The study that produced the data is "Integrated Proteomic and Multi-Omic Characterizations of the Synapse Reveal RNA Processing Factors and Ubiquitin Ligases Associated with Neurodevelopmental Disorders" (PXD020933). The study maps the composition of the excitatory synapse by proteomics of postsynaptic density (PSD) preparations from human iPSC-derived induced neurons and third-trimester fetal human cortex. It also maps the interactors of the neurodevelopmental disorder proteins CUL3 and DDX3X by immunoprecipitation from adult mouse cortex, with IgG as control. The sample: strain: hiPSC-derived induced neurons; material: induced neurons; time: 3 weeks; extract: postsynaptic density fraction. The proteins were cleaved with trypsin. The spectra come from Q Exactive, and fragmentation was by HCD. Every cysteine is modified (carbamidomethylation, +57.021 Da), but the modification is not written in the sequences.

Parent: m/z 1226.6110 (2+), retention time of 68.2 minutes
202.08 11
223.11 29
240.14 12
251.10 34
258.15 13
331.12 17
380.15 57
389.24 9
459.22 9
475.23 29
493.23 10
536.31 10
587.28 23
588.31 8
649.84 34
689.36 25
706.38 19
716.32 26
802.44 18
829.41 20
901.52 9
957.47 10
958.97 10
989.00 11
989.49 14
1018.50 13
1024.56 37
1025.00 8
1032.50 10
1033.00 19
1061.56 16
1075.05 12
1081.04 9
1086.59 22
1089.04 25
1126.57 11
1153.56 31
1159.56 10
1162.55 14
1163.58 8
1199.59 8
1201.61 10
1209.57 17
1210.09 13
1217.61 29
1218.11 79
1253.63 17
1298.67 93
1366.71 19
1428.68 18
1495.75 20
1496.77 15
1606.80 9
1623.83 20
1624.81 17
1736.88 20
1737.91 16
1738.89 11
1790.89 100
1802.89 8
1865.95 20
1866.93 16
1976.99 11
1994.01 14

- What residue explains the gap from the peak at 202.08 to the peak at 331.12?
  The residue mass of glutamate (E) is 129.04, which matches the gap of 129.04.

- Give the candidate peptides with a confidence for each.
  SNEKQELQELNDRFANFIEK, 99%

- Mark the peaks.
  202.08 is b(2), 258.15 is y(2)-H2O, 331.12 is b(3), 389.24 is y(3), 459.22 is b(4), 536.31 is y(4), 587.28 is b(5), 716.32 is b(6), 829.41 is b(7), 957.47 is b(8), 958.97 is b(16)^2, 989.00 is y(16)-NH3^2, 1024.56 is y(8), 1032.50 is b(17)^2, 1033.00 is b(17)^2 iso1, 1061.56 is y(17)^2, 1089.04 is b(18)^2, 1153.56 is b(19)^2, 1199.59 is b(10), 1217.61 is p-H2O^2, 1218.11 is p-NH3^2, 1253.63 is y(10), 1366.71 is y(11), 1428.68 is b(12), 1495.75 is y(12), 1606.80 is y(13)-NH3, 1623.83 is y(13), 1736.88 is y(14), 1802.89 is b(15), 1865.95 is y(15), 1976.99 is y(16)-NH3, 1994.01 is y(16)

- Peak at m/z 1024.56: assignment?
  The signal at m/z 1024.56 is annotated y(8): the last 8 residues (RFANFIEK), charge 1+.